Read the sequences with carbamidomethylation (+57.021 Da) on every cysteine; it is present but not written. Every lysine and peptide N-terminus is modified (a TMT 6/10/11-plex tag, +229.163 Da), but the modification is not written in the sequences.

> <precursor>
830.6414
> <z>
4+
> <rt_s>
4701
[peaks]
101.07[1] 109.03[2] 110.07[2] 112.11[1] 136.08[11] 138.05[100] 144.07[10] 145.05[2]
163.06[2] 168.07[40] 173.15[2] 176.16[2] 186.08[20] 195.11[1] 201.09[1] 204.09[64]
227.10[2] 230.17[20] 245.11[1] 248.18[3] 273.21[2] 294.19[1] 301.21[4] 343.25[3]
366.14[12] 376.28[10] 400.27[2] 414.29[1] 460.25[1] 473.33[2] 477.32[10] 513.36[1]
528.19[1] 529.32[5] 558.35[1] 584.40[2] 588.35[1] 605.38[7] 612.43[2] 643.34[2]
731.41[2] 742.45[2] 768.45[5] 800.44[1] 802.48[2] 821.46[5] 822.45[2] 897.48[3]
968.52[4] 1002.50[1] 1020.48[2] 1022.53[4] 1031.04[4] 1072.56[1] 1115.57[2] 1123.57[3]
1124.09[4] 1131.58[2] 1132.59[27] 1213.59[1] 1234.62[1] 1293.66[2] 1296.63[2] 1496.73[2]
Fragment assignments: y1 +K = 376.28, y2 +T = 477.32, y3 +Q = 605.38, y4 +Y = 768.45, y5 +E = 897.48, y6 +A = 968.52, y7 +Y = 1131.58, b1 +A = 301.21, b2 +L = 414.29, b3 +D = 529.32, b10 = 1293.66, y3-NH3 = 588.35, y3-H2O++ = 294.19, a1 = 273.21, oxonium HexNAc fragment = 138.05, oxonium HexNAc fragment = 144.07, oxonium HexNAc-2H2O = 168.07, oxonium HexNAc-H2O = 186.08, oxonium HexNAc = 204.09, oxonium HexHexNAc = 366.14, oxonium Hex2HexNAc = 528.19, Y0++ = 1031.04, Y1++ = 1132.59, internal-AE = 201.09, immonium Q = 101.07, immonium Y = 136.08, intact tag = 230.17
Match: ALDN(+1257.45)SSLYAEYQTK isolated at M+1 [90%]
Bonds covered: 10 of 13 | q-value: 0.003 | Measured neutral mass: 3318.536 Da (M+1 peak) | Stretches of unproven order: N4-L7

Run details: The analysed material came from Equus caballus. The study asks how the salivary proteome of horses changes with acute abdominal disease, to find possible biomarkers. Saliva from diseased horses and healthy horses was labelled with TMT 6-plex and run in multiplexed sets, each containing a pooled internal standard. Recorded for this sample: material: saliva; mixed conditions: acute abdominal disease and healthy horses with pooled internal standard. The protease here was trypsin. The mass spectrometer used for acquisition was Q Exactive Plus.